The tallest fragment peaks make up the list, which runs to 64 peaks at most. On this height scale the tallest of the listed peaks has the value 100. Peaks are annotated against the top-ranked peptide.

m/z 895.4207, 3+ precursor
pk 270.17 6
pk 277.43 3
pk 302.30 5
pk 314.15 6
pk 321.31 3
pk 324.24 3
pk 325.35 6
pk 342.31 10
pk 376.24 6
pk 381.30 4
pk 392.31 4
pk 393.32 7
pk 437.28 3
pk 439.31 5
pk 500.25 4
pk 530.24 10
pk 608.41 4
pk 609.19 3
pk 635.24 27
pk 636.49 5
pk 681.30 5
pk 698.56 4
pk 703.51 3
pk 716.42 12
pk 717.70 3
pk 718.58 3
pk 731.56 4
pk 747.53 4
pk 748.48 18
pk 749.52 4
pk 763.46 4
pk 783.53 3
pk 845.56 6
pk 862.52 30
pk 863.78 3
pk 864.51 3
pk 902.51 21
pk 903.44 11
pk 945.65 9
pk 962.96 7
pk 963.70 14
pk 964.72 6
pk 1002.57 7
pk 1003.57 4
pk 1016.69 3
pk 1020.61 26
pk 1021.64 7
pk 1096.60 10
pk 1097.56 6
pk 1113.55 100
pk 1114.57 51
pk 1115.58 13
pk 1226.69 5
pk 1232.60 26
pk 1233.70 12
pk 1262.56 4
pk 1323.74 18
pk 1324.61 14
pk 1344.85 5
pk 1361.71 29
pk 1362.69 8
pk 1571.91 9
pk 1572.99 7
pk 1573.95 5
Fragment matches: y2 +W[Dioxidation]R at 393.32 | y3 +H at 530.24 | y5 +GE at 716.42 | y7 +GE at 902.51 | y9 +PN at 1113.55 | y10 +L at 1226.69 | y11 +P at 1323.74 | b1 +[iTRAQ8plex]-S at 392.31 | b4 +QDL at 748.48 | b5 +N at 862.52 | b6 +T at 963.70 | b7 +G at 1020.61 | b9 +PD at 1232.60 | b10 +E at 1361.71 | b12 +PL at 1571.91 | y2-NH3 at 376.24 | y9-NH3 at 1096.60 | b4-NH3 at 731.56 | b6-H2O at 945.65 | b7-H2O at 1002.57 | b4 isotope at 749.52 | y7 isotope at 903.44 | b6 isotope at 964.72 | b7 isotope at 1021.64 | y9-NH3 isotope at 1097.56 | y9 isotope at 1114.57 | b9 isotope at 1233.70 | y11 isotope at 1324.61 | b10 isotope at 1362.69 | b12 isotope at 1572.99
Proposed peptide: [iTRAQ8plex]-SQDLNTGPDEPLPNGEGEHW[Dioxidation]R
Estimated confidence: 0.85
Chemical formula: C106[13C]7H170N33[15N]O42
Calculated mass: 2683.2417 Da
Precursor mass error: -0.5 ppm
Share of listed intensity explained: 73%
Cleavages seen: 13 of 20
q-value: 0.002
Protein match: Reticulon-2 (Rtn2, Q6WN19)
Neutral mass: 2683.240 Da
Residues the ladder does not order: Q2-L4, P8-D9, P13-N14, G15-E16, G17-E18, W20-R21

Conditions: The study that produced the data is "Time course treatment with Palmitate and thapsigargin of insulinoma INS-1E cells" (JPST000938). The specimen is from Rattus rattus. Sample details: material: INS-1E insulinoma cells; strain: INS-1E. Proteins were cut into peptides with trypsin. Acquired on LTQ Orbitrap Velos with CID. Expect fragment mass errors of up to 0.5 m/z.